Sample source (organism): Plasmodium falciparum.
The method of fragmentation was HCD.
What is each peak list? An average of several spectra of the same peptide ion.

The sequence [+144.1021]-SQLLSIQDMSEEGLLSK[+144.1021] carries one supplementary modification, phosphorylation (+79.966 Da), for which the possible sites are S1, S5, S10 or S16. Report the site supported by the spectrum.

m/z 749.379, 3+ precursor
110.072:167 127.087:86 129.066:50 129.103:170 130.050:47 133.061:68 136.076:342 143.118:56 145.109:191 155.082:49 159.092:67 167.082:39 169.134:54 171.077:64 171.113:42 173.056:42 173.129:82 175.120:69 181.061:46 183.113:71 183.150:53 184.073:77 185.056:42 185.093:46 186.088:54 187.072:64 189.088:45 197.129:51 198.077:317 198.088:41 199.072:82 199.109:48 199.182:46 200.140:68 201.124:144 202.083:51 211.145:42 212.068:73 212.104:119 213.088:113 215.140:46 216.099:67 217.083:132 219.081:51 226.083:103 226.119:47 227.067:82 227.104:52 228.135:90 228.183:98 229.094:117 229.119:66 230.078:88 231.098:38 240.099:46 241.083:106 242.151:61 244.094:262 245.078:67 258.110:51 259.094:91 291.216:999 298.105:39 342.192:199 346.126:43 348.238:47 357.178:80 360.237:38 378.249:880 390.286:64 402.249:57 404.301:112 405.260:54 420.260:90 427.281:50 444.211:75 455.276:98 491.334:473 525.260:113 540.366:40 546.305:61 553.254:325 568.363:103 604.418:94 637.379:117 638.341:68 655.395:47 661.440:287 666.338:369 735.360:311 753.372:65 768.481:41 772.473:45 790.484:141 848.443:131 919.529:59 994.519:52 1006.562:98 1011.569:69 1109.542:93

The ion evidence from b3 at 553.254 and b4 at 666.338 matches a modified S1 and not a modification on S5. With the modification on S1 there is a fit to b3 at 553.254, b4 at 666.338 and y8 at 1006.562; with it on S10 there is not. With the modification on S1 there is a fit to y2 at 378.249, y3 at 491.334 and b4 at 666.338; with it on S16 there is not. It is on S1, making the peptide [+144.1021]-S[+79.9663]QLLSIQDMSEEGLLSK[+144.1021].

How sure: firm
Peak identities: 143.118 -> GL-CO internal; 145.109 -> tag ion; 171.113 -> GL internal; 173.129 -> LS-CO internal; 183.113 -> LS-H2O internal; 187.072 -> EG internal; 189.088 -> SE-CO internal; 199.072 -> SE-H2O internal; 201.124 -> LS internal; 216.099 -> QD-CO internal; 217.083 -> SE internal; 219.081 -> MS internal; 231.098 -> EE-CO internal; 241.083 -> EE-H2O internal; 242.151 -> QL internal; 244.094 -> QD internal; 259.094 -> EE internal; 291.216 -> y1; 342.192 -> b2-H3PO4; 346.126 -> SEE internal; 357.178 -> IQD internal; 360.237 -> y2-H2O; 378.249 -> y2; 444.211 -> SIQD internal; 455.276 -> b3-H3PO4; 491.334 -> y3; 525.260 -> a3; 553.254 -> b3; 568.363 -> b4-H3PO4; 604.418 -> y4; 638.341 -> a4; 655.395 -> b5-H3PO4; 661.440 -> y5; 666.338 -> b4; 735.360 -> b5-H2O; 753.372 -> b5; 768.481 -> b6-H3PO4; 772.473 -> y6-H2O; 790.484 -> y6; 848.443 -> b6-H2O; 919.529 -> y7; 994.519 -> b7; 1006.562 -> y8; 1011.569 -> b8-H3PO4; 1109.542 -> b8